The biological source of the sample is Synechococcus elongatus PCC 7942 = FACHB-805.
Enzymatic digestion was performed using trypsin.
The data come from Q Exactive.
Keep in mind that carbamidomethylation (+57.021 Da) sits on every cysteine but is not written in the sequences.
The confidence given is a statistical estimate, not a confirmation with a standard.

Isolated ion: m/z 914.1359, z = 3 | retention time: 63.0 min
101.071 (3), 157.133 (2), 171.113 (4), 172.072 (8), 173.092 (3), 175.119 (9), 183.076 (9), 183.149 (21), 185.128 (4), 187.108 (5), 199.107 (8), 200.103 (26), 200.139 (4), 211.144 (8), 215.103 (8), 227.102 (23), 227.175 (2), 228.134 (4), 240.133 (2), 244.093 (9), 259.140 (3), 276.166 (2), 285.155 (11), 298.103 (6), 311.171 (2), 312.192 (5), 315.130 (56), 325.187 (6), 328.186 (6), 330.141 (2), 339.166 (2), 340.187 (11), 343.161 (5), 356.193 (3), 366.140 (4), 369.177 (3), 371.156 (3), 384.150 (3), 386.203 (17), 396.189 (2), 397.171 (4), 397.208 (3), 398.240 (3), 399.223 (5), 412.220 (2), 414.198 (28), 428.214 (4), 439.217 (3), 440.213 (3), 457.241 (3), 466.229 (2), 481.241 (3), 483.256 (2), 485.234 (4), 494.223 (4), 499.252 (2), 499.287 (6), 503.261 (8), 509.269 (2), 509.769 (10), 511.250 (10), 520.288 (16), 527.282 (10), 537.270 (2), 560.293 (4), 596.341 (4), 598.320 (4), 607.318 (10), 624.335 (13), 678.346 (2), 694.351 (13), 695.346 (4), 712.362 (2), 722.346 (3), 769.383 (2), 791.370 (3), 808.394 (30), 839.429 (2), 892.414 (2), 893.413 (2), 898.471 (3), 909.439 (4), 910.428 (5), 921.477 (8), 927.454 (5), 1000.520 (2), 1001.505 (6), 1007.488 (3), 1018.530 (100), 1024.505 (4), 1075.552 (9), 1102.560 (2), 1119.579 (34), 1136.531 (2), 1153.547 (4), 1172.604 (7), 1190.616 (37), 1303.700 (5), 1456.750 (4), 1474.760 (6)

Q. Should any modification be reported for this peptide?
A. No, none to report.

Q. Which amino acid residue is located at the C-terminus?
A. Arginine, i.e. R.

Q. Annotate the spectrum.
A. immonium Q (101.071), int. IA-CO (157.133), int. IG (171.113), int. NG (172.072), int. AT (173.092), y1 (175.119), b2-NH3 (183.076), int. PI-CO (183.149), int. IA (185.128), int. DV-CO (187.108), int. TP (199.107), b2 (200.103), int. NL-CO (200.139), int. PI (211.144), int. DV (215.103), int. PE (227.102), int. NL (228.134), int. QD (244.093), y2-NH3 (259.140), y2 (276.166), int. IGN (285.155), b3-NH3 (298.103), int. TPI (312.192), b3 (315.130), int. PIN (325.187), int. DVI (328.186), int. NGGT (330.141), y6-NH3(2+) (339.166), int. PEI (340.187), int. QDV (343.161), int. IANG (356.193), a4 (386.203), b4-H2O (396.189), b4-NH3 (397.171), int. PEIG (397.208), int. VIAN (398.240), int. DVIA (399.223), int. PINS (412.220), b4 (414.198), int. PINSS (499.252), a5 (499.287), y4-NH3 (503.261), b5-H2O (509.269), y9(2+) (509.769), int. PEIGN (511.250), y4 (520.288), b5 (527.282), y10(2+) (560.293), b6 (598.320), y5 (607.318), int. PEIGNL (624.335), y6 (694.351), b7 (712.362), b8 (769.383), y7-NH3 (791.370), y7 (808.394), y17-H2O(2+) (898.471), b10-H2O (909.439), b10-NH3 (910.428), y8 (921.477), b10 (927.454), y9-H2O (1000.520), y9-NH3 (1001.505), y9 (1018.530), b11 (1024.505), y10-NH3 (1102.560), y10 (1119.579), b12-NH3 (1136.531), b12 (1153.547), y11-H2O (1172.604), y11 (1190.616), y12 (1303.700), y14-H2O (1456.750), y14 (1474.760)

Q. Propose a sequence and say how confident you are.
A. AQDVIANGGTPEIGNLATPINSSPFTR
Confidence: 0.99
Alternative assignments: none close

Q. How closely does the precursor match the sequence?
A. Calculation gives m/z 914.1349, hence an error of +1.1 ppm.